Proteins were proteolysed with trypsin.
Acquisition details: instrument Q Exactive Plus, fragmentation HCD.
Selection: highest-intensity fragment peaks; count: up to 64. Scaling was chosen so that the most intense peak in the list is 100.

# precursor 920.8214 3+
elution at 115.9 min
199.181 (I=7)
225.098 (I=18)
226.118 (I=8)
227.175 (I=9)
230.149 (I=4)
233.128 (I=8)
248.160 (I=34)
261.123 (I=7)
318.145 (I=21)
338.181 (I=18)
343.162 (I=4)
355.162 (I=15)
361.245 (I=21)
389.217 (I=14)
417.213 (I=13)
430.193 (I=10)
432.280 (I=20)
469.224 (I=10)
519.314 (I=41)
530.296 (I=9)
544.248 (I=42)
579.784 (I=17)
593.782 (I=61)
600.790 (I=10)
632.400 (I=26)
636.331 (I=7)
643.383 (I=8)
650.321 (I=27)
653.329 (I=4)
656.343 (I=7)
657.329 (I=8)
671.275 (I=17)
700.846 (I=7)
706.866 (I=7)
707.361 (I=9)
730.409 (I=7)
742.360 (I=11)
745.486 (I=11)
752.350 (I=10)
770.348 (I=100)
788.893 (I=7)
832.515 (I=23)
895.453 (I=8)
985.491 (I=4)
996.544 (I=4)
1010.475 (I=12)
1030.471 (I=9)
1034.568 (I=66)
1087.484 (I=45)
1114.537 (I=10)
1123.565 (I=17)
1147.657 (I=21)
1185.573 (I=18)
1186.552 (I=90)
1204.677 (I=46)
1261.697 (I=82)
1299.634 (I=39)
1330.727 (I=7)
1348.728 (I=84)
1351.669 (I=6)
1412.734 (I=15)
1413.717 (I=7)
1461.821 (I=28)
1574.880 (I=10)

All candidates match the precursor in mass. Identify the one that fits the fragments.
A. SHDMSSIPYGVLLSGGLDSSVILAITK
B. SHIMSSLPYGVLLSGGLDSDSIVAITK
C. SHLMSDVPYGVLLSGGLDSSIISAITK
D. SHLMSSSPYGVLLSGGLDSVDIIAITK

C fits best. Matched b and y ions: 5 for A, 6 for B, 28 for C and 6 for D.

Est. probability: 99%
Annotated peaks: [(770.348, "b7"), (1186.552, "b11"), (1348.728, "y14"), (1261.697, "y13"), (1034.568, "y10"), (593.782, "b11^2+"), (1204.677, "y12"), (1087.484, "b10"), (544.248, "b10^2+"), (519.314, "y5"), (1299.634, "b12"), (248.160, "y2"), (1461.821, "y15"), (650.321, "b12^2+"), (632.400, "y6"), (832.515, "y8"), (1147.657, "y11"), (318.145, "internal PYG"), (361.245, "y3"), (432.280, "y4"), (225.098, "b2"), (338.181, "b3"), (671.275, "b6"), (1412.734, "b13"), (417.213, "internal VPYG"), (745.486, "y7"), (469.224, "b4"), (1574.880, "y16"), (752.350, "b7-H2O"), (227.175, "internal LL"), (530.296, "internal PYGVL"), (1030.471, "b9"), (233.128, "internal PY-CO"), (643.383, "internal PYGVLL"), (199.181, "internal LL-CO"), (261.123, "internal PY"), (706.866, "b13^2+"), (1330.727, "y14-H2O"), (230.149, "y2-H2O"), (343.162, "internal GGLD")]